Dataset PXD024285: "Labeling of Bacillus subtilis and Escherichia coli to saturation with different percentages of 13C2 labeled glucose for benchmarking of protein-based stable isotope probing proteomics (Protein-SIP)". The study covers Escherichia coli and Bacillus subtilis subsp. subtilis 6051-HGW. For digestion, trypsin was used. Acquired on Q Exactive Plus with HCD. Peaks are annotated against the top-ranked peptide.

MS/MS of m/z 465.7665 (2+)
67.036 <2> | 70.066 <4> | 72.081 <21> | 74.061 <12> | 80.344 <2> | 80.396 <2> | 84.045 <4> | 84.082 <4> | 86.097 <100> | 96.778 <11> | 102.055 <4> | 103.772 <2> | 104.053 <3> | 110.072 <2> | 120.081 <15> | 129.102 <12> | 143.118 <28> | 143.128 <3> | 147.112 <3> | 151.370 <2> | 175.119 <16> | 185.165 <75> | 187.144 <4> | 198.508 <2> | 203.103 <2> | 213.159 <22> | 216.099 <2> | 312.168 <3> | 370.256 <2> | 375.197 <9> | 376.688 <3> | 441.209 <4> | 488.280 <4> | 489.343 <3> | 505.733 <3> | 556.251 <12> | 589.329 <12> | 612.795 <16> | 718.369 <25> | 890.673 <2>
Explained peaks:
| m/z | ion |
|---|---|
| 175.119 | y1 |
| 375.197 | y3 |
| 488.280 | y4 |
| 589.329 | y5 |
| 718.369 | y6 |
| 213.159 | b2 |
| 185.165 | a2 |
| 72.081 | imm(V) |
| 74.061 | imm(T) |
| 84.045 | imm(E-H2O) |
| 86.097 | imm(L/I) |
| 102.055 | imm(E) |
ID: LVETLAER
Confidence in the match: secure
Formula: C40H71N11O14
Monoisotopic mass: 929.5182 Da
Error: +0.3 ppm
Intensity explained: 66%
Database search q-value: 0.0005
Species: Bacillus subtilis
Measured neutral mass: 929.518 Da
Residues whose order the peaks leave open: L1-V2, A6-E7